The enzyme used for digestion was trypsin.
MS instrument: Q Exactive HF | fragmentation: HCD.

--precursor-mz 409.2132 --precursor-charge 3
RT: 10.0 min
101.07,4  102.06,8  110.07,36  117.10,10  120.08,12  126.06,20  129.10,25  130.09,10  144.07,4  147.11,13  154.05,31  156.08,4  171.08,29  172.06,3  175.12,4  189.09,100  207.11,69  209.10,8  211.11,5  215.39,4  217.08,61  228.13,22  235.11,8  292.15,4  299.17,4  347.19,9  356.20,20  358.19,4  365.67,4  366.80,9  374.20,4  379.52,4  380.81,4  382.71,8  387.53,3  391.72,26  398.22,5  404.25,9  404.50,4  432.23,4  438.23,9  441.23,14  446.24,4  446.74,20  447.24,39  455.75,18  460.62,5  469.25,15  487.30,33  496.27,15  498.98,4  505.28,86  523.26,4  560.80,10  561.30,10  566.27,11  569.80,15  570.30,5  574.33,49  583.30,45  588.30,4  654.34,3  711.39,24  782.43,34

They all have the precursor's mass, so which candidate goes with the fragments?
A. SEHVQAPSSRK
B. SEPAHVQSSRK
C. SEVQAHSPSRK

Candidate C.

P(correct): 90%
What each peak is:
Q immonium	101.07
E immonium	102.06
H immonium	110.07
y1-H2O	129.10
y1-NH3	130.09
y1	147.11
a2	189.09
internal AH	209.10
b2	217.08
internal VQ	228.13
internal VQA	299.17
y6-H2O 2+	347.19
y6 2+	356.20
y7-H2O 2+	382.71
y7 2+	391.72
y8-H2O 2+	446.74
y8-NH3 2+	447.24
y8 2+	455.75
y4	487.30
y9-H2O 2+	496.27
y9 2+	505.28
y10-H2O 2+	560.80
y10-H2O 2+ M+1	561.30
y10 2+	569.80
y5	574.33
y6	711.39
y7	782.43